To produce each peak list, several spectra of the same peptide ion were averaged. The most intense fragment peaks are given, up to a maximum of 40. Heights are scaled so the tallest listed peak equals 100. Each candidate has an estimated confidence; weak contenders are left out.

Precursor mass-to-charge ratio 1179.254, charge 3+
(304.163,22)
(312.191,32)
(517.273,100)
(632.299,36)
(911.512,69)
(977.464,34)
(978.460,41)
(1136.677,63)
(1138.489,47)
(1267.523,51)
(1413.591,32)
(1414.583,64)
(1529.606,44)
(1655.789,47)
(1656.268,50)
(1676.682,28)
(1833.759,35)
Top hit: LIPITSQNRIPLLQNGTFDFEC(cam)GSTTN(deam)NVER - probable
Modified residues: carbamidomethylation on C22 and deamidation on N27
Molecular formula: C152H243N43O52S
Matched intensity: 66%
Backbone bonds with an ion: 10 of 30
From protein: Glutamate/aspartate import solute-binding protein (gltI, P37902)
Position in protein: 90-120
Species: Escherichia coli
Assigned peaks:
y2 304.16
int. PIT 312.19
y4 517.27
y5 632.30
y9 978.46
b10 1136.68
y10 1138.49
y11 1267.52
y12 1414.58
y13 1529.61
y14 1676.68

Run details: The sample was sourced from Escherichia coli. Ions fragmented via HCD.